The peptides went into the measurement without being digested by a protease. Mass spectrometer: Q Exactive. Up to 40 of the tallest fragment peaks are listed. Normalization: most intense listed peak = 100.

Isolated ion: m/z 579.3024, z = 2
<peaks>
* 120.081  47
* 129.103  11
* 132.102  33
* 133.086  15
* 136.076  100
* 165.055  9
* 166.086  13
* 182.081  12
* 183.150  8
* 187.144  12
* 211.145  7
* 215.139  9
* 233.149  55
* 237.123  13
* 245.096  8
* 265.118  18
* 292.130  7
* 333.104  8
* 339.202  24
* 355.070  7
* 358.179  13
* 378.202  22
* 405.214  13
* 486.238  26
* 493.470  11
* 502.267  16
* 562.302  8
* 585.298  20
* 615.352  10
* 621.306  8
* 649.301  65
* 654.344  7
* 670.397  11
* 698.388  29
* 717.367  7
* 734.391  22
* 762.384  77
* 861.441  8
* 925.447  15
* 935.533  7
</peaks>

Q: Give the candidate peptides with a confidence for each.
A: M[Oxidation]PLQYIYTL
Confidence: 99%

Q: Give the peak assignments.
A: 132.102: y1; 233.149: y2; 245.096: b2; 358.179: b3; 486.238: b4; 649.301: b5; 762.384: b6; 925.447: b7; 215.139: y2-H2O; 378.202: y3-H2O; 654.344: y5-H2O; 698.388: b6-CH4SO; 621.306: a5; 734.391: a6; 183.150: internal PL-CO; 211.145: internal PL; 237.123: internal YT-CO; 265.118: internal YT; 292.130: internal QY; 339.202: internal PLQ; 405.214: internal LQY; 502.267: internal PLQY; 615.352: internal PLQYI; 136.076: Imm-Y

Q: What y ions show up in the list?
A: y1 and y2.